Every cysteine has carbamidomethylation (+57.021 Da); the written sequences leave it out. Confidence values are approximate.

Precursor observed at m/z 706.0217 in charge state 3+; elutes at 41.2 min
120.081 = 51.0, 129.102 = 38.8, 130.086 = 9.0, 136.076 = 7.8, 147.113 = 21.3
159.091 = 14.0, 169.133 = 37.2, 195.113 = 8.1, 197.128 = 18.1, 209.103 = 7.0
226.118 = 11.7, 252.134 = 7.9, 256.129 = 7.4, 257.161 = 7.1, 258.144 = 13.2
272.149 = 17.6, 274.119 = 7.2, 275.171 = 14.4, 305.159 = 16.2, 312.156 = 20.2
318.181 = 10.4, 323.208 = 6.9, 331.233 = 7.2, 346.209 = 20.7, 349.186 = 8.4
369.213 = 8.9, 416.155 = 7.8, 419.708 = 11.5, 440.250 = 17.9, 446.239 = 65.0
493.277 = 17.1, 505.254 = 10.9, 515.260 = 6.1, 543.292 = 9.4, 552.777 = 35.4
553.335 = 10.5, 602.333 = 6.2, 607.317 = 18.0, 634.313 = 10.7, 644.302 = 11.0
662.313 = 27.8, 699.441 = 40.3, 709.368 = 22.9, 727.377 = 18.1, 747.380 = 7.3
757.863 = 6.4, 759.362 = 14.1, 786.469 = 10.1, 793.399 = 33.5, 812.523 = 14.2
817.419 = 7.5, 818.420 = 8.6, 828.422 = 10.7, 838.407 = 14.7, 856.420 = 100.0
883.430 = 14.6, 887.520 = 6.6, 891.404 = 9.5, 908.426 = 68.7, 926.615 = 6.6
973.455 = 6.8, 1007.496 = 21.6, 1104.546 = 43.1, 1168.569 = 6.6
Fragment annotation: 147.11 y1 +K, 275.17 y2 +Q, 346.21 y3 +A, 493.28 y4 +F, 607.32 y5 +N, 793.40 y6 +W, 908.43 y7 +D, 1007.50 y8 +V, 1104.55 y9 +P, 552.78 y9(2+), 757.86 y13(2+), 883.43 y16(2+) +PPG, 602.33 b7, 130.09 y1-17, 257.16 y2-18, 258.14 y2-17, 891.40 y7-17, 129.10 a2, 252.13 internal PPG, 312.16 internal PVD, 349.19 internal PPPG, 416.16 internal DWN, 543.29 internal PPPPGP, 120.08 imm(F), 159.09 imm(W)
Leading candidate: GVPPPPGPPSEPVDWNFAQK (almost certain, 99%)
Elemental formula: C99H142N24O28
Precursor error: +0.3 ppm
Matched intensity: 45%
Backbone bonds with an ion: 11 of 19
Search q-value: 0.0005
Protein match: Kinesin-like protein KIF1C (KIF1C, O43896)
Position in protein: 610-629
Precursor neutral mass: 2115.043 Da
Order not shown by the fragments: G1-P4, P5-G7, P8-E11
Another precursor seems to contribute: LGFAGNKEPQFIIPSAIAIK [z=3] - 318.18 b3, 331.23 y3, 446.24 b5, 699.44 y7, 812.52 y8, 817.42 b8

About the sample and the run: Enzyme: trypsin. Spectra from Orbitrap Fusion.